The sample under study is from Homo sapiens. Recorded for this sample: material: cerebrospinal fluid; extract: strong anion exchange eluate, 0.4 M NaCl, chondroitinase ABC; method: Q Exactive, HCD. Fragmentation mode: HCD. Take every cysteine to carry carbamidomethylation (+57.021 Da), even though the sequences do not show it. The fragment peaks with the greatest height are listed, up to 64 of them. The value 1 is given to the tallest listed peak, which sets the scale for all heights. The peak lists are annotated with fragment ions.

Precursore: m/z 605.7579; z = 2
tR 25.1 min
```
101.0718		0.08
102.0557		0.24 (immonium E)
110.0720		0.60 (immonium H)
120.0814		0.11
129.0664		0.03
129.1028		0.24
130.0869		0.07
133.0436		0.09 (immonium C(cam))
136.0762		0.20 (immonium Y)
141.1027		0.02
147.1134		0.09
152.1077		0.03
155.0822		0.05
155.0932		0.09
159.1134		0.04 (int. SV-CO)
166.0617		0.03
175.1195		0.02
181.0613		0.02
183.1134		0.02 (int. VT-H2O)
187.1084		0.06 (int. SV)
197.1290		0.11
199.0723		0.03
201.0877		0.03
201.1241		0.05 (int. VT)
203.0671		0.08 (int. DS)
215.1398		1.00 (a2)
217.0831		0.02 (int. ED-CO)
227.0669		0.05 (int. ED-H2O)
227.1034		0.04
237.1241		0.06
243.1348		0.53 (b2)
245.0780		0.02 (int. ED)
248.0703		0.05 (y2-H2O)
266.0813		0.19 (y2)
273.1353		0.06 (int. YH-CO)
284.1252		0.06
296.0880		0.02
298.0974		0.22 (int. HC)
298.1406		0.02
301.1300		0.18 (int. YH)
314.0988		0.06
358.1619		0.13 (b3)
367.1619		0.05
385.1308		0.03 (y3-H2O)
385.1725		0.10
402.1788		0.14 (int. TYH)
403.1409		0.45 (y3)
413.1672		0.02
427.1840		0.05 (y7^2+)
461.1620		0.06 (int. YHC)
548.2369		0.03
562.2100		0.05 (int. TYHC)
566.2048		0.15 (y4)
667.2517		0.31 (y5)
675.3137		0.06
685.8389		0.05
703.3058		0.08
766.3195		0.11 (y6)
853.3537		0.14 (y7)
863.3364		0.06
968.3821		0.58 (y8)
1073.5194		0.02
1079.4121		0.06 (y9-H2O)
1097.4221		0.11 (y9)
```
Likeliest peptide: LEDSVTYHCS
Est. probability: 99%
Mods: only the fixed ones
Mass error: +3.3 ppm
Intensity explained: 77%
Protein's organism: Homo sapiens
Precursor neutral mass: 1209.501 Da